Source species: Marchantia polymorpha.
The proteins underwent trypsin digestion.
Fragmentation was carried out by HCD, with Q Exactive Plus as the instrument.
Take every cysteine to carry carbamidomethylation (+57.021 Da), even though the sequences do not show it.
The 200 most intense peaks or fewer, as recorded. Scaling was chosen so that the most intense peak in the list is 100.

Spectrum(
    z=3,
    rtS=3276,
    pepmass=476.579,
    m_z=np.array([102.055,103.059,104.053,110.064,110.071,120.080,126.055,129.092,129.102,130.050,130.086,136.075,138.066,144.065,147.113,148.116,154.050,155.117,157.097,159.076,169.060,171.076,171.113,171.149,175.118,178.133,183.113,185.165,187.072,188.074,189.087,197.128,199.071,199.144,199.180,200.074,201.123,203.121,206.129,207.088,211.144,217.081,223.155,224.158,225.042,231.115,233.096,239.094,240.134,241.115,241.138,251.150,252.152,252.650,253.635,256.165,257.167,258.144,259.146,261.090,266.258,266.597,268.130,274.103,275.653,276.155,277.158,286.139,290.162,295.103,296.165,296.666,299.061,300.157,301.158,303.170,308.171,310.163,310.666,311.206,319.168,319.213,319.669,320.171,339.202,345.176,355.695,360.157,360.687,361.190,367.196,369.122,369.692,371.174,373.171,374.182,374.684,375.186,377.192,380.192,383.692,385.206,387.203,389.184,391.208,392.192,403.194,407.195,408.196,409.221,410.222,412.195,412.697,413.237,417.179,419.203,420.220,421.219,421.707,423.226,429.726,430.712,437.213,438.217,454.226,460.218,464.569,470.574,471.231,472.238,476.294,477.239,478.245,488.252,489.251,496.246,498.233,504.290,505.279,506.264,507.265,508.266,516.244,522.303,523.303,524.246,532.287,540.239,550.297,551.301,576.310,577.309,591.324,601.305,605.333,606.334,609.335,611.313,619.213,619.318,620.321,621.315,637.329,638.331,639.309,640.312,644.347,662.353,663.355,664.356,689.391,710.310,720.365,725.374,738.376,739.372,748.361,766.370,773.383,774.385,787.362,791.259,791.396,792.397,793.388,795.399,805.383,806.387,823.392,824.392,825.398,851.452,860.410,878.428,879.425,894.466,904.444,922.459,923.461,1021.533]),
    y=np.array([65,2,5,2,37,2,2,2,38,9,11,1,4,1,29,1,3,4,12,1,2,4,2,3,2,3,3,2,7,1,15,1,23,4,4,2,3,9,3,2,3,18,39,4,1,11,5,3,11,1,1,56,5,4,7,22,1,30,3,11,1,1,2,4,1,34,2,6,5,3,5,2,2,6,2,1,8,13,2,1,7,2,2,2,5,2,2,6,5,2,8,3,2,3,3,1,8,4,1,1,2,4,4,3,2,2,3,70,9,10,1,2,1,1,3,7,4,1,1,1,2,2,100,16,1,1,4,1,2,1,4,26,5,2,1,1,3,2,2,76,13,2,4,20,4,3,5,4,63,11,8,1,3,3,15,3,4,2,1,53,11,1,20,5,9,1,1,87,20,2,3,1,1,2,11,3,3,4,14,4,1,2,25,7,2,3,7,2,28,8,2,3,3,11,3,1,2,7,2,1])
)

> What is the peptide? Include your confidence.
HIGELSEGVVMEK
Confidence in the match: 99%
Competing matches: nothing close

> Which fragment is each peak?
102.06 (imm E) | 103.06 (imm E 13C) | 104.05 (imm M) | 110.07 (imm H) | 129.10 (y1-H2O+) | 130.09 (y1-NH3+) | 147.11 (y1+) | 148.12 (y1+ 13C) | 157.10 (internal GV) | 159.08 (internal GE-CO) | 169.06 (internal GE-H2O) | 171.11 (internal IG) | 171.15 (internal VV-CO) | 183.11 (internal LS-H2O) | 187.07 (internal GE) | 188.07 (internal GE 13C) | 189.09 (internal SE-CO) | 199.07 (internal SE-H2O) | 199.14 (internal VV) | 200.07 (internal SE-H2O 13C) | 201.12 (internal LS) | 203.12 (internal VM-CO) | 217.08 (internal SE) | 223.16 (a2+) | 224.16 (a2+ 13C) | 231.12 (internal VM) | 233.10 (internal ME-CO) | 251.15 (b2+) | 252.15 (b2+ 13C) | 253.64 (y4++) | 256.17 (internal GVV) | 257.17 (internal GVV 13C) | 258.14 (y2-H2O+) | 259.15 (y2-H2O+ 13C) | 261.09 (internal ME) | 268.13 (internal EGV-H2O) | 274.10 (internal SEG) | 275.65 (b5++) | 276.16 (y2+) | 277.16 (y2+ 13C) | 286.14 (internal EGV) | 290.16 (b3-H2O+) | 300.16 (internal IGE) | 301.16 (internal IGE 13C) | 303.17 (y5++) | 308.17 (b3+) | 310.16 (b6-H2O++) | 310.67 (b6-H2O++ 13C) | 319.17 (b6++) | 319.67 (b6++ 13C) | 320.17 (b6++ 13C2) | 360.16 (internal VME) | 373.17 (internal SEGV) | 374.68 (b7-H2O++) | 375.19 (b7-H2O++ 13C) | 383.69 (b7++) | 385.21 (internal EGVV) | 387.20 (internal GVVM) | 389.18 (y3-H2O+) | 403.19 (b8-H2O++) | 407.20 (y3+) | 408.20 (y3+ 13C) | 409.22 (a4+) | 410.22 (a4+ 13C) | 413.24 (internal IGEL) | 419.20 (b4-H2O+) | 430.71 (y8-H2O++) | 437.21 (b4+) | 438.22 (b4+ 13C) | 470.57 (p-H2O+++) | 488.25 (y4-H2O+) | 489.25 (y4-H2O+ 13C) | 506.26 (y4+) | 507.27 (y4+ 13C) | 508.27 (y4+ 13C2) | 522.30 (a5+) | 523.30 (a5+ 13C) | 532.29 (b5-H2O+) | 550.30 (b5+) | 551.30 (b5+ 13C) | 605.33 (y5+) | 606.33 (y5+ 13C) | 609.34 (a6+) | 619.32 (b6-H2O+) | 620.32 (b6-H2O+ 13C) | 637.33 (b6+) | 638.33 (b6+ 13C) | 644.35 (y6-H2O+) | 662.35 (y6+) | 663.36 (y6+ 13C) | 664.36 (y6+ 13C2) | 748.36 (b7-H2O+) | 766.37 (b7+) | 773.38 (y7-H2O+) | 774.39 (y7-H2O+ 13C) | 791.40 (y7+) | 792.40 (y7+ 13C) | 795.40 (a8+) | 805.38 (b8-H2O+) | 806.39 (b8-H2O+ 13C) | 823.39 (b8+) | 824.39 (b8+ 13C) | 825.40 (b8+ 13C2) | 860.41 (y8-H2O+) | 878.43 (y8+) | 879.43 (y8+ 13C) | 894.47 (a9+) | 904.44 (b9-H2O+) | 922.46 (b9+) | 923.46 (b9+ 13C) | 1021.53 (b10+)
Likely also present: SSIHDVVLVGGSTR [z=3] - 175.12 (y1+) | 420.22 (y4+) | 477.24 (y5+) | 540.24 (b5+) | 576.31 (y6+) | 639.31 (b6+) | 689.39 (y7+) | 738.38 (b7+)